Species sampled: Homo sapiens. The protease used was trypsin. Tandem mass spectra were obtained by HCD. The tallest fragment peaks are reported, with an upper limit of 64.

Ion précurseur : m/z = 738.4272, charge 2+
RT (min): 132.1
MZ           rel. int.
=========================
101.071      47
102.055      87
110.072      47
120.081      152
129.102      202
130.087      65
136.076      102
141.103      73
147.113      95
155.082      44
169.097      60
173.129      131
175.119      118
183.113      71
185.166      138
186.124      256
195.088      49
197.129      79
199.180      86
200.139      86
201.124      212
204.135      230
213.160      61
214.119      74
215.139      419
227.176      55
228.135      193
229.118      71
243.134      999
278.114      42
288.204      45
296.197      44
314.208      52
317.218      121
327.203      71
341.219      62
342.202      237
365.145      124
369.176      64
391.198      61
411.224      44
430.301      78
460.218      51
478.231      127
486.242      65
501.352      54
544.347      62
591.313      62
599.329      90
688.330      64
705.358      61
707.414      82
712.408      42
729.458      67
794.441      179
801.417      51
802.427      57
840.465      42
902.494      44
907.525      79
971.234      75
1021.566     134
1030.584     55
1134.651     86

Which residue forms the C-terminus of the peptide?
K (lysine).

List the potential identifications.
LEVLNLSYNLIGK
Conf.: 0.99

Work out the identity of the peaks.
102.055 = imm. E, 129.102 = y1-18, 130.087 = y1-17, 136.076 = imm. Y, 147.113 = y1, 173.129 = LS-28 internal, 183.113 = LS-18 internal, 185.166 = VL-28 internal, 186.124 = y2-18, 199.180 = LI-28 internal, 200.139 = LN-28 internal, 201.124 = LS internal, 204.135 = y2, 213.160 = VL internal, 215.139 = a2, 227.176 = LI internal, 228.135 = LN internal, 229.118 = EV internal, 243.134 = b2, 278.114 = YN internal, 314.208 = a3, 317.218 = y3, 327.203 = VLN internal, 341.219 = LNL internal, 342.202 = b3, 365.145 = SYN internal, 391.198 = YNL internal, 430.301 = y4, 478.231 = NLSY internal, 544.347 = y5, 707.414 = y6, 794.441 = y7, 907.525 = y8, 1021.566 = y9, 1134.651 = y10

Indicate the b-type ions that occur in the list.
b2 and b3.

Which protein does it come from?
Centriolin (CNTRL, Q7Z7A1), residues 127 to 139.

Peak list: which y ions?
y1, y2, y3, y4, y5, y6, y7, y8, y9 and y10.